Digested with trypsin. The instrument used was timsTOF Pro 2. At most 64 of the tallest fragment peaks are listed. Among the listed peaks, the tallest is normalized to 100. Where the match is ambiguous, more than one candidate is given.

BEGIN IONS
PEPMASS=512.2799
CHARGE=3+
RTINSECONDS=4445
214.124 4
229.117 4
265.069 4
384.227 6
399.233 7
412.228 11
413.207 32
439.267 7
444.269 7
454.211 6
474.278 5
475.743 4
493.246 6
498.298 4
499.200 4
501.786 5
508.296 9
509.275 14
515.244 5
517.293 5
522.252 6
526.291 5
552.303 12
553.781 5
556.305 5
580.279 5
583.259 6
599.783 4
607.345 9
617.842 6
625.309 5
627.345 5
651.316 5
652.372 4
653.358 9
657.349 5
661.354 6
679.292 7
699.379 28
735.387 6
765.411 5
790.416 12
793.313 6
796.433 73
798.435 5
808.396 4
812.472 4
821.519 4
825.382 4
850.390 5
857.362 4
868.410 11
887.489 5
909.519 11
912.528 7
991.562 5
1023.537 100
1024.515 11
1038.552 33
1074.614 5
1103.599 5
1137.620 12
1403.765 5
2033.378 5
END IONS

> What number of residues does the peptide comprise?
It has 14 residues.

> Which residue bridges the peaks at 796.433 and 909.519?
Gap: 113.086 | Match: leucine or isoleucine (L/I) | Residue mass: 113.084

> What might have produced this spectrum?
NVSPVELPFGGYKK
Estimated confidence: 99%

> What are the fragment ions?
552.303 y5
699.379 y6
796.433 y7
909.519 y8
1038.552 y9
1137.620 y10
617.842 y11(2+)
412.228 y11(3+)
661.354 y12(2+)
1403.765 y13-NH3